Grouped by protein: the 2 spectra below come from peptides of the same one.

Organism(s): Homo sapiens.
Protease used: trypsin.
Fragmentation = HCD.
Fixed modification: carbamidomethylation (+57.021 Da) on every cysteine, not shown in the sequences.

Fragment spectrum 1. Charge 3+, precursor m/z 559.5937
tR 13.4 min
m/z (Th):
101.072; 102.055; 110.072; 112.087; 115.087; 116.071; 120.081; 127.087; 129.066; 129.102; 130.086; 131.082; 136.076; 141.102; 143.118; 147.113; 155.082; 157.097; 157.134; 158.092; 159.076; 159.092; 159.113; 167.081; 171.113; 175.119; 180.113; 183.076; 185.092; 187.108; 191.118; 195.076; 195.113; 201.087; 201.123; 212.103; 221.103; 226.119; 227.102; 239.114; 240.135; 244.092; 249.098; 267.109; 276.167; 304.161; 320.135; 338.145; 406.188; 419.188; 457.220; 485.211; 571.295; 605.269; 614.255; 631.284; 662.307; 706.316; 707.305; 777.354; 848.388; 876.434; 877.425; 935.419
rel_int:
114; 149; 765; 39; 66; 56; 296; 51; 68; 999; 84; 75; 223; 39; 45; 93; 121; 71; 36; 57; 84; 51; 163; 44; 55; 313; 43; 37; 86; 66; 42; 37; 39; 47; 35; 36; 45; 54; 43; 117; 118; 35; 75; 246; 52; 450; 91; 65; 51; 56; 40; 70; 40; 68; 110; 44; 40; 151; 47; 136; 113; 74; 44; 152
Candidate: HEAFEKSAATWDER, very high
Peak identities:
- 110.072: H immonium
- 304.161: y2
- 175.119: y1
- 120.081: F immonium
- 267.109: b2
- 935.419: y8
- 706.316: y5
- 102.055: E immonium
- 777.354: y6
- 239.114: a2
- 848.388: y7
- 614.255: b5
- 320.135: b3-H2O
- 159.076: int. SA
- 131.082: int. SA-CO
- 249.098: b2-H2O
- 485.211: b4
- 605.269: y4
- 338.145: b3
- 158.092: y1-NH3
- 419.188: y3
- 406.188: b7-H2O(2+)
- 159.092: W immonium
- 201.087: int. EA
- 457.220: a4
- 112.087: R-NH3 immonium
- 183.076: int. EA-H2O

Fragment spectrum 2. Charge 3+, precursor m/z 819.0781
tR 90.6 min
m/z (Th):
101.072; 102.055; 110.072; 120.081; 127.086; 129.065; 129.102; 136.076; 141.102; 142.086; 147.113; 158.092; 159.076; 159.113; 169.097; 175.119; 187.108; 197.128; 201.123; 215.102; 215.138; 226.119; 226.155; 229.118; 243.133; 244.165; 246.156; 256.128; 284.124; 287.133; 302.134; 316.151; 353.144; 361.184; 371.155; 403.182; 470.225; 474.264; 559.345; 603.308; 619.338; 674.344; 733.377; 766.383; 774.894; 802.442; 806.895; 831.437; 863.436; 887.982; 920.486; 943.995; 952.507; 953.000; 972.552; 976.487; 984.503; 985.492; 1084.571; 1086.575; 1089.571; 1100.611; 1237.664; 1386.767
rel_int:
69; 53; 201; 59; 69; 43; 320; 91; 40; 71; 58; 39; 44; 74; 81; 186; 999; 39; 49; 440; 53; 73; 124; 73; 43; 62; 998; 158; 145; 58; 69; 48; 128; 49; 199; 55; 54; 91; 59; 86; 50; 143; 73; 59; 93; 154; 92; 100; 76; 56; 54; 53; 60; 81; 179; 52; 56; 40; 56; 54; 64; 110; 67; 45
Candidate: DVSSVELLM(+15.99)NNHQGIKAEIDAR, very high
Peak identities:
- 187.108: a2
- 246.156: y2
- 215.102: b2
- 110.072: H immonium
- 371.155: b4-H2O
- 175.119: y1
- 972.552: y9
- 802.442: y7
- 284.124: b3-H2O
- 674.344: y6
- 1100.611: y10
- 831.437: y15-CH4SO(2+)
- 774.894: y14-CH4SO(2+)
- 806.895: y14(2+)
- 474.264: y4
- 603.308: y5
- 863.436: y15(2+)
- 229.118: int. VE
- 733.377: y13(2+)
- 101.072: Q immonium
- 302.134: b3
- 1237.664: y11
- 952.507: y17-CH4SO(2+)
- 984.503: y17(2+)
- 403.182: int. SSVE
- 470.225: b5-H2O
- 102.055: E immonium
- 215.138: int. EL-CO
- 619.338: y11(2+)
- 361.184: y3
- 201.123: int. VE-CO
- 316.151: int. SVE
- 243.133: int. EL
- 158.092: y1-NH3

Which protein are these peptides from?
Spectrin beta chain, non-erythrocytic 1 (SPTBN1, Q01082).